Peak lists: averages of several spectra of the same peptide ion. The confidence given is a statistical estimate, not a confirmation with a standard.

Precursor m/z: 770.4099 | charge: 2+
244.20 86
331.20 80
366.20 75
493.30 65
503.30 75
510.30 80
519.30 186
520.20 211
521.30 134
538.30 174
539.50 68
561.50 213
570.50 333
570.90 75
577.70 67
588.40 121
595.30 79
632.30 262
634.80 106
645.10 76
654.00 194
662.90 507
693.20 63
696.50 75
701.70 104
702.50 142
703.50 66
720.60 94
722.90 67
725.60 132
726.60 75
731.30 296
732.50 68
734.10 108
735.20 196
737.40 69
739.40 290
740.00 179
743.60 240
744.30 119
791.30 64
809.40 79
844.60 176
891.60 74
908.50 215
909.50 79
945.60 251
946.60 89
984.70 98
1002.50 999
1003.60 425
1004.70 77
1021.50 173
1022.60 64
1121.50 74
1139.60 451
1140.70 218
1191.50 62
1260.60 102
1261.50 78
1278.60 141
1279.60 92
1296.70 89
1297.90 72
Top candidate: TNGGAHGTLVLSTSPK - 0.99
Elemental formula: C65H110N20O23; Cleavages seen: 10 of 15; Order not shown by the fragments: T1-N2, G3-A5, S12-T13, P15-K16
Interpreted peaks:
244.20 86 y2
331.20 80 y3
366.20 75 none
493.30 65 none
503.30 75 none
510.30 80 a6
519.30 186 y5
520.20 211 b6-H2O
521.30 134 none
538.30 174 b6
539.50 68 none
561.50 213 y11-H2O++
570.50 333 y11++
570.90 75 none
577.70 67 none
588.40 121 none
595.30 79 b7
632.30 262 y6
634.80 106 none
645.10 76 none
654.00 194 none
662.90 507 y14++
693.20 63 none
696.50 75 b8
701.70 104 none
702.50 142 none
703.50 66 none
720.60 94 none
722.90 67 none
725.60 132 none
726.60 75 none
731.30 296 y7
732.50 68 none
734.10 108 none
735.20 196 none
737.40 69 none
739.40 290 none
740.00 179 none
743.60 240 none
744.30 119 none
791.30 64 b9-H2O
809.40 79 b9
844.60 176 y8
891.60 74 b10-NH3
908.50 215 b10
909.50 79 b10 M+1
945.60 251 y9
946.60 89 y9 M+1
984.70 98 none
1002.50 999 y10
1003.60 425 y10 M+1
1004.70 77 none
1021.50 173 b11
1022.60 64 b11 M+1
1121.50 74 y11-H2O
1139.60 451 y11
1140.70 218 y11 M+1
1191.50 62 b13-H2O
1260.60 102 none
1261.50 78 none
1278.60 141 b14-H2O
1279.60 92 none
1296.70 89 b14
1297.90 72 none

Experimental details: Sample: Schizosaccharomyces pombe. The data were collected using CID fragmentation. Fragment tolerance: 0.5 m/z.